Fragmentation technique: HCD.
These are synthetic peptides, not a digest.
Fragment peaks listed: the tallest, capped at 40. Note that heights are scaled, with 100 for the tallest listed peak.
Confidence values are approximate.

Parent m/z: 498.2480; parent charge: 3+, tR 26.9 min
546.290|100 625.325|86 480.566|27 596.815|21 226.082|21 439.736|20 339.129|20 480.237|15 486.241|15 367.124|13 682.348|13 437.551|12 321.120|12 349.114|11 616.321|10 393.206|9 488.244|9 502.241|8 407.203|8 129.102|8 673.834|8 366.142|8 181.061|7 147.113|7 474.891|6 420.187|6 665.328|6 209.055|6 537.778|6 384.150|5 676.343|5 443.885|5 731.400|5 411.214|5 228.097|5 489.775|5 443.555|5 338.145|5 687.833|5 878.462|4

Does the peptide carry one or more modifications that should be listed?
No.

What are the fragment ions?
  129.102 y1-H2O+
  147.113 y1+
  226.082 b2-H2O+
  384.150 b4-H2O+
  439.736 y6++
  488.244 y7-NH3++
  537.778 y8-NH3++
  546.290 y8++
  596.815 y9++
  616.321 y10-H2O++
  625.325 y10++
  673.834 y11-NH3++
  682.348 y11++
  731.400 y5+
  878.462 y6+

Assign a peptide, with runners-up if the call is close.
ENGTVNFQRNWK (0.99)

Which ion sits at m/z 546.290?
You are looking at y8++ at m/z 546.290, which corresponds to the last 8 residues (VNFQRNWK), charge 2+.

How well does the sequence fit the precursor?
Calculated m/z: 498.2479; error: +0.2 ppm.

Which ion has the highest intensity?
The peak at m/z 546.290 comes from y8++, that is, the last 8 residues (VNFQRNWK), charge 2+.

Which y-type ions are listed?
y1, y5, y6, y8, y9, y10 and y11.